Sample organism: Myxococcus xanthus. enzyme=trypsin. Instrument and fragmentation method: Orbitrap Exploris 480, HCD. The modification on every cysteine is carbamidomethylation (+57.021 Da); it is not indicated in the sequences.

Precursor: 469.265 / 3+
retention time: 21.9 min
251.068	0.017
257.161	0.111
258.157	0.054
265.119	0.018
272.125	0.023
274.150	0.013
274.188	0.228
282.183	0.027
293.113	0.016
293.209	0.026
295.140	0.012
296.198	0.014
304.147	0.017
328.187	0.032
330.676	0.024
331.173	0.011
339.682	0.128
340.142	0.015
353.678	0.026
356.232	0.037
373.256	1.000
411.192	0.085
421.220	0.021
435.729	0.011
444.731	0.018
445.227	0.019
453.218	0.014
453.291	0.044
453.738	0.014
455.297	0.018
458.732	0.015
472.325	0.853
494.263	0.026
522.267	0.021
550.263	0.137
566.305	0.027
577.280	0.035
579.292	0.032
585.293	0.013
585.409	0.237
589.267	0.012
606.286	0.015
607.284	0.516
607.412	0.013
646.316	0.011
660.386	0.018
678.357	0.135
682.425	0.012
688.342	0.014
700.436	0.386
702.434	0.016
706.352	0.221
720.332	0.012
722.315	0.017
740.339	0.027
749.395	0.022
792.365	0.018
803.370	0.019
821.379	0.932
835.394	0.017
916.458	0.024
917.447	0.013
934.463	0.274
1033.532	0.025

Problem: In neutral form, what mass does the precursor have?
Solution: Evaluating 3 × (m/z − 1.00728) gives 1404.773 Da.

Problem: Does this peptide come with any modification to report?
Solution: No, none.

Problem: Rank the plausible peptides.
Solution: TRYEGVDLVVVR
Reliability: 0.99

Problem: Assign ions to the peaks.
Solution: y2-NH3 257.161; b2 258.157; YE-CO internal 265.119; GVD internal 272.125; y2 274.188; YE internal 293.113; y5^2+ 293.209; b5-H2O^2+ 295.140; b5^2+ 304.147; VDL internal 328.187; b6^2+ 353.678; y3-NH3 356.232; y3 373.256; b7^2+ 411.192; b3 421.220; y4-NH3 455.297; b8-H2O^2+ 458.732; y4 472.325; a4 522.267; b4 550.263; y10-NH3^2+ 566.305; a5 579.292; y5 585.409; b5 607.284; a6 678.357; y6-H2O 682.425; b6-H2O 688.342; y6 700.436; b6 706.352; b7-H2O 803.370; b7 821.379; b8-H2O 916.458; b8 934.463; b9 1033.532

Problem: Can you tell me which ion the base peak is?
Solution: m/z 373.256 is identified as y3, representing the last 3 residues (VVR), charge 1+.